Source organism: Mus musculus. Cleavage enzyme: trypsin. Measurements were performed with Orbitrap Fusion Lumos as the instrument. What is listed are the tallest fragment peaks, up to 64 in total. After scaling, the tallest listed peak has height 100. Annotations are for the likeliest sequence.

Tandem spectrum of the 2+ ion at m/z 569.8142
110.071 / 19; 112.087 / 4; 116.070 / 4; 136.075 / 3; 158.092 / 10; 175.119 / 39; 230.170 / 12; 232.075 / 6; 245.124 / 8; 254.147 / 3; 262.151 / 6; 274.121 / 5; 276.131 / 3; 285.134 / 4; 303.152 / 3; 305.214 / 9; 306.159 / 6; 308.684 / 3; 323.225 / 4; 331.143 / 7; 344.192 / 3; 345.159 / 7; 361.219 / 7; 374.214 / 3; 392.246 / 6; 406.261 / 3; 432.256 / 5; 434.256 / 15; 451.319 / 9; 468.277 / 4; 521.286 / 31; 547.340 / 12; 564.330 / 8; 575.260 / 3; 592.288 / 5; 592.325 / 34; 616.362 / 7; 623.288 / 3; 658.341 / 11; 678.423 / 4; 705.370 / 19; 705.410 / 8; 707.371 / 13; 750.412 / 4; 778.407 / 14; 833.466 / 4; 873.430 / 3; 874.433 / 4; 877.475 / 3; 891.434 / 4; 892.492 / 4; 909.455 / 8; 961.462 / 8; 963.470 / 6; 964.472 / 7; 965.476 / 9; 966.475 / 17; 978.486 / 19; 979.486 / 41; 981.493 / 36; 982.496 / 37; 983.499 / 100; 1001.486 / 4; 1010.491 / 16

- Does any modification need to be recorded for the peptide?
  Yes, record a TMTpro tag on the N-terminus and carbamidomethylation on C3.

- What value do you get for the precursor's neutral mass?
  1137.614 Da = 2 × (m/z − 1.00728).

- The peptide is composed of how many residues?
  Length: 7 residues.

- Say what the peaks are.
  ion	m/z
y1	175.119
y2	262.151
y3	361.219
y4	432.256
y5	592.288
y6	705.370
b1	434.256
b2	547.340
b3	707.371
b4	778.407
b5	877.475
y1-NH3	158.092
y2-NH3	245.124
y3-NH3	344.192
y5-NH3	575.260
a1	406.261
a4	750.412
int(C[+57.0215]AV)	331.143
int(IC[+57.0215]A)	345.159
imm R-NH3	112.087
intact tag	305.214

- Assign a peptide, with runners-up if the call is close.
  [+304.2071]-EIC[+57.0215]AVSR
Estimated confidence: 99%
Looks chimeric with: [+304.2071]-SEAIQNTHFQAR/3 at m/z 569.30, with y3 374.214, b2 521.286, b3 592.325, y5 658.341, b4 705.410, b5 833.466, y7 873.430, y8 1001.486